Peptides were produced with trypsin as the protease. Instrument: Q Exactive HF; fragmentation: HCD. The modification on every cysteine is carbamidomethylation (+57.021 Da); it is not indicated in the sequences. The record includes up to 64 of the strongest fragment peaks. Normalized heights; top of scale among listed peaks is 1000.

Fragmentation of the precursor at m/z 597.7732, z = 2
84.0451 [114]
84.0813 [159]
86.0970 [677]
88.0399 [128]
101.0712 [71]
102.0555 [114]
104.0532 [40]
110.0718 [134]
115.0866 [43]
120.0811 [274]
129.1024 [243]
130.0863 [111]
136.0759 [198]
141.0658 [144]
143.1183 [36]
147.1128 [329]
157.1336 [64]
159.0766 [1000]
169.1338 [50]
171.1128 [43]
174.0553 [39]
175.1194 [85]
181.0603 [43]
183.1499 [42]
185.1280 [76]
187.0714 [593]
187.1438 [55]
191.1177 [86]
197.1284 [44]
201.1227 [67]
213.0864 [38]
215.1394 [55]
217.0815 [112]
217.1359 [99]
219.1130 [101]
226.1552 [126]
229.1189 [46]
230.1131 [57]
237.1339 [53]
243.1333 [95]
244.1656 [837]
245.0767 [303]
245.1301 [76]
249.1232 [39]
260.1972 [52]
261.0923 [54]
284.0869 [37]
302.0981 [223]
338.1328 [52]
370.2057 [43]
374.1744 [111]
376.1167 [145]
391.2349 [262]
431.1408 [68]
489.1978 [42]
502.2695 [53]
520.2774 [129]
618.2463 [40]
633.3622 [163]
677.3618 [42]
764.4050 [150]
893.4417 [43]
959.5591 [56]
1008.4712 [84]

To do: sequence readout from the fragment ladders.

The precursor sits at m/z 597.7732 with charge 2+, so the neutral mass is 1193.532 Da.

With water plus a proton (19.018) as the starting point, the y ladder from the C-terminus reads:
y1 147.1128: +128.0950 = K
y2 244.1656: +97.0528 = P
y3 391.2349: +147.0693 = F
y4 520.2774: +129.0425 = E
y5 633.3622: +113.0848 = L/I
y6 764.4050: +131.0428 = M
y7 893.4417: +129.0367 = E
y8 1008.4712: +115.0295 = D
Remaining mass between the last y ion and MH+: 186.07 = a gap, perhaps W, or A + D, or E + G

Starting from a proton (1.007), the b series reads from the N-terminus:
b? 187.0714: +186.0641 = a gap, perhaps W, or A + D, or E + G
b? 302.0981: +115.0267 = D
b? 431.1408: +129.0427 = E

So far the sequence reads [186.0641 Da]DEMLEFPK, with masses in place of the unread parts. Read L as L or I.

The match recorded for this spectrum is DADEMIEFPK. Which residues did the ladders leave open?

Gap 186.0641 -> DA (186.064)
Total: 1193.527 Da calculated, 1193.532 Da from the precursor.

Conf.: very strong, 99%
Matched peaks:
Imm-E-H2O 84.0451
Imm-K-NH3 84.0813
Imm-L/I 86.0970
a1 88.0399
Imm-E 102.0555
Imm-M 104.0532
Imm-F 120.0811
y1-H2O 129.1024
y1-NH3 130.0863
y1 147.1128
a2 159.0766
b2 187.0714
internal IE-CO 215.1394
internal DE-CO 217.0815
internal MI-CO 217.1359
y2-H2O 226.1552
internal IE 243.1333
y2 244.1656
internal DE 245.0767
internal MI 245.1301
internal EM 261.0923
b3-H2O 284.0869
b3 302.0981
internal EMI 374.1744
internal DEM 376.1167
y3 391.2349
b4 431.1408
internal DEMI 489.1978
y4-H2O 502.2695
y4 520.2774
y5 633.3622
y6 764.4050
y7 893.4417
y8 1008.4712